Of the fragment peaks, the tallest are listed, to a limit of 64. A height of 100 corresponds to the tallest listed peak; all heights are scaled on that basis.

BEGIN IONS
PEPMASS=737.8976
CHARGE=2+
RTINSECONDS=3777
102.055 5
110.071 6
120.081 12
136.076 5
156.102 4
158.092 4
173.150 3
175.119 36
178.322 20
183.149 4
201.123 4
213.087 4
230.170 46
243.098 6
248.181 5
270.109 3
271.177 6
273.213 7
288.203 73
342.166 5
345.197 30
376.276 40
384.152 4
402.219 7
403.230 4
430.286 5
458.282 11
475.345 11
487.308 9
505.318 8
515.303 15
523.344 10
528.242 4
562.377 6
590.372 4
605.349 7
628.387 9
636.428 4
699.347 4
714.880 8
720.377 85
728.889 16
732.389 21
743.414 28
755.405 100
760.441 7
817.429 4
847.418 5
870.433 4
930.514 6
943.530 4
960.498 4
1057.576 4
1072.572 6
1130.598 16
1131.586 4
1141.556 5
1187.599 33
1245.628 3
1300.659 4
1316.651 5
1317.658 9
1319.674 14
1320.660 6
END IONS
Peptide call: [TMT6plex]-DGIIDK[Lactyl]EDLR [medium]
Precursor neutral mass: 1473.781 Da
Fragment annotation: 175.119 = y1; 288.203 = y2; 403.230 = y3; 732.389 = y5; 847.418 = y6; 960.498 = y7; 1130.598 = y9; 345.197 = b1; 402.219 = b2; 515.303 = b3; 628.387 = b4; 743.414 = b5; 943.530 = b6; 1072.572 = b7; 1187.599 = b8; 158.092 = y1-NH3; 271.177 = y2-NH3; 487.308 = a3; 728.889 = p-H2O(2+); 102.055 = Imm-E; 230.170 = cleaved tag

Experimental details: Source species: Mus musculus. Experimental condition: strain: C57BL/6J; material: quadriceps muscle; extract: TiO2 phosphopeptide enrichment (acetyl-lysine flow-through); sex: male; mixed groups: young, aged, aged + Corylin, pooled reference. Enzymatic digestion was performed using trypsin. Spectrometer: Orbitrap Fusion Lumos.